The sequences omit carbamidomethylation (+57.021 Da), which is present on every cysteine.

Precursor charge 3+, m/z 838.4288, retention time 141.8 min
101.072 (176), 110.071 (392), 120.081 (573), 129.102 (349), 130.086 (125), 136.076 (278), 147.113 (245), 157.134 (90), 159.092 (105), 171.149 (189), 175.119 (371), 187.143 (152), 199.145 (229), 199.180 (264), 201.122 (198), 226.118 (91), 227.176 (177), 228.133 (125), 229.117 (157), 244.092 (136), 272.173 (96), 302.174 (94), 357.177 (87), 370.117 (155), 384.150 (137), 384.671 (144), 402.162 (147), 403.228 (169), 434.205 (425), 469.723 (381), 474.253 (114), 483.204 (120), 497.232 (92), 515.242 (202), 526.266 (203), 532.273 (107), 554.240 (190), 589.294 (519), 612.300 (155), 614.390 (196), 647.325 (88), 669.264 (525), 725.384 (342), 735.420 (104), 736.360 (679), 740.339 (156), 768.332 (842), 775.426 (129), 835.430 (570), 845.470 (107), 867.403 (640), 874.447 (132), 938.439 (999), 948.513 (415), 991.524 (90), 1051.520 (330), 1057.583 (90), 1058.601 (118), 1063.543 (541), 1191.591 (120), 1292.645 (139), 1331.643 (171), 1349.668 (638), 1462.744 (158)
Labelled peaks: {"y1": 175.119, "y3": 403.228, "y4": 532.273, "y5": 589.294, "y6": 736.360, "y7": 835.430, "y8": 948.513, "y9": 1063.543, "y10": 1191.591, "y11": 1292.645, "y12": 1349.668, "y13": 1462.744, "b3": 370.117, "b4": 483.204, "b5": 554.240, "b6": 669.264, "b7": 768.332, "b7^2+": 384.671, "b8": 867.403, "b8^2+": 434.205, "b9": 938.439, "b9^2+": 469.723, "b10": 1051.520, "b10^2+": 526.266, "y4-17": 515.242, "b9-64": 874.447, "a7": 740.339, "internal-VV-28": 171.149, "internal-VV": 199.145, "internal-II-28": 199.180, "internal-DI-28": 201.122, "internal-II": 227.176, "internal-DI": 229.117, "internal-QD": 244.092, "internal-QDI": 357.177, "internal-GTQD": 402.162, "imm. Q": 101.072, "imm. H": 110.071, "imm. F": 120.081}
Best candidate: (+27.99)-GHM(+15.99)LADVVAIIGTQDIVFGEIDR (good)
Modified residues: formylation on the N-terminus and oxidation on M3; Elemental formula: C110H177N29O36S; Precursor mass error: +0.6 ppm; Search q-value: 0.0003; Order not fixed by the main ion series: G1-M3, I21-D22

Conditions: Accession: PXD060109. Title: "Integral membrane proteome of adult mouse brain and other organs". The sample comes from Mus musculus. Experimental condition: genotype: wild type; material: heart; extract: integral membrane fraction (carbonate-extracted); time: adult. Digestion of the proteins employed trypsin.